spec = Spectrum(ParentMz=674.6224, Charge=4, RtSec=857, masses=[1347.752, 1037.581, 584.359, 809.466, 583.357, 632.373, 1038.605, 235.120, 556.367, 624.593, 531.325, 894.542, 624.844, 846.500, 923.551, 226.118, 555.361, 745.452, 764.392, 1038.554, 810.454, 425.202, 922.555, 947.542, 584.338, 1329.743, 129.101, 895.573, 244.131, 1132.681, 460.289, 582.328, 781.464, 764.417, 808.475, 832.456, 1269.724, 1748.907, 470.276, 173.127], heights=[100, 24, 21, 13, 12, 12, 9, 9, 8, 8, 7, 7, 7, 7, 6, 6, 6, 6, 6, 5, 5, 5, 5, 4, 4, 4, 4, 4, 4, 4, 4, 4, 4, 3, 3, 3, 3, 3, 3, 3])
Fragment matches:
173.127  a2
460.289  y4
531.325  y5
624.593  y24++++
624.844  y24++++ isotope
632.373  y6
745.452  y7
832.456  y24+++
846.500  y8
947.542  y9
1132.681  y11
1269.724  y12
1748.907  b17
Proposed peptides:
- SLPHVNVGTIGHVDHGKTTLTAALTR - 0.90
Modified residues: none
Molecular formula: C117H195N37O36
Theoretical neutral mass: 2694.4565 Da
Matched intensity: 20%
Bonds covered: 9 of 25
Stretches of unproven order: S1-L2, P3-D14, G16-K17, A23-R26

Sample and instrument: Digestion: trypsin. The peptides were measured on Q Exactive HF.